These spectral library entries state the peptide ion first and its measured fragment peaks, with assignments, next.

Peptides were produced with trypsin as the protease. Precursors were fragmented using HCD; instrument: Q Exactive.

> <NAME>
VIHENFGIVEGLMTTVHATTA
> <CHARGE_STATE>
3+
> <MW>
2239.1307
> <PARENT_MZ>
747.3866
185.165 / 20 = a2
187.072 / 10 = internal EG
191.103 / 30 = y2
201.123 / 12 = internal TV
209.103 / 32 = internal HA
229.118 / 20 = internal VE
286.140 / 24 = internal VEG
310.151 / 11 = internal HAT
350.219 / 24 = b3
409.219 / 12 = internal TVHA
439.230 / 12 = internal TTVH
479.262 / 20 = b4
482.237 / 13 = y5-H2O
500.247 / 41 = y5
510.267 / 23
570.267 / 10
593.305 / 27 = b5
599.313 / 12 = y6
611.314 / 13
640.383 / 10
640.887 / 64
641.313 / 11
641.388 / 93
698.325 / 16
700.367 / 13 = y7
712.373 / 10 = a6
740.373 / 27 = b6
742.357 / 10
780.370 / 10 = b7-NH3
797.394 / 87 = b7
801.410 / 32 = y8
807.373 / 10
811.412 / 12
882.483 / 18 = a8
910.479 / 100 = b8
932.451 / 27 = y9
1009.547 / 31 = b9
1102.559 / 12 = y11
1138.592 / 10 = b10
1195.612 / 40 = b11
Certainty: 0.99

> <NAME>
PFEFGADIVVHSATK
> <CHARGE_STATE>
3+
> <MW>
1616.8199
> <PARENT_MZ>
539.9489
120.081 / 100 = immonium F
129.066 / 11 = internal GA
129.102 / 34 = y1-H2O
130.086 / 22 = y1-NH3
136.076 / 27
147.113 / 29 = y1
157.133 / 14
183.113 / 13
185.165 / 37 = internal IV-CO
199.180 / 11
201.123 / 20
205.097 / 12 = internal FG
213.159 / 14 = internal IV
217.133 / 99 = a2
225.098 / 13 = internal HS
231.112 / 16
237.134 / 14 = internal VH
244.093 / 20 = internal GAD
245.128 / 49 = b2
248.160 / 14 = y2
249.123 / 44 = internal FE-CO
259.107 / 14 = internal FE-H2O
272.147 / 14 = y5++
277.118 / 31 = internal FE
319.197 / 11 = y3
374.170 / 38 = b3
391.160 / 17 = internal FGAD
406.229 / 42 = y4
502.193 / 12
525.278 / 17 = y5-H2O
543.288 / 61 = y5
642.356 / 62 = y6
697.338 / 15
741.424 / 46 = y7
764.324 / 47 = b7
854.510 / 10 = y8
856.407 / 11
866.423 / 22
969.537 / 17 = y9
1097.595 / 20 = y11
Certainty: 0.99

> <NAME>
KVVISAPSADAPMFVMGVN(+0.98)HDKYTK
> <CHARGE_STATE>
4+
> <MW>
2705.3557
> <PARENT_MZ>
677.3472
201.105 / 43 = internal PM-CO
219.149 / 18 = internal FV-CO
229.100 / 54 = internal PM
238.118 / 12
247.144 / 12 = internal FV
248.160 / 20 = y2
251.121 / 12 = internal MF-CO
279.116 / 14 = internal MF
327.238 / 17 = b3
353.145 / 12
371.155 / 65 = internal PSAD
376.168 / 55 = internal PMF
396.207 / 11 = y6++
411.223 / 18 = y3
440.323 / 30 = b4
442.193 / 25 = internal PSADA
447.242 / 15
475.237 / 26 = internal PMFV
485.307 / 14
527.355 / 16 = b5
539.318 / 25 = y4
570.397 / 17 = a6
580.381 / 16 = b6-H2O
597.285 / 13 = y10++
598.392 / 100 = b6
654.345 / 16 = y5
720.354 / 23 = y12++
764.465 / 22 = b8-H2O
782.476 / 14 = b8
791.404 / 52 = y6
825.392 / 14 = y14-H2O++
834.400 / 42 = y14++
906.431 / 49 = y7
968.540 / 33 = b10
1039.577 / 17 = b11
1062.521 / 40 = y9
1175.550 / 13 = y10-H2O
1193.562 / 42 = y10
1292.630 / 17 = y11
1439.698 / 11 = y12
Certainty: 0.99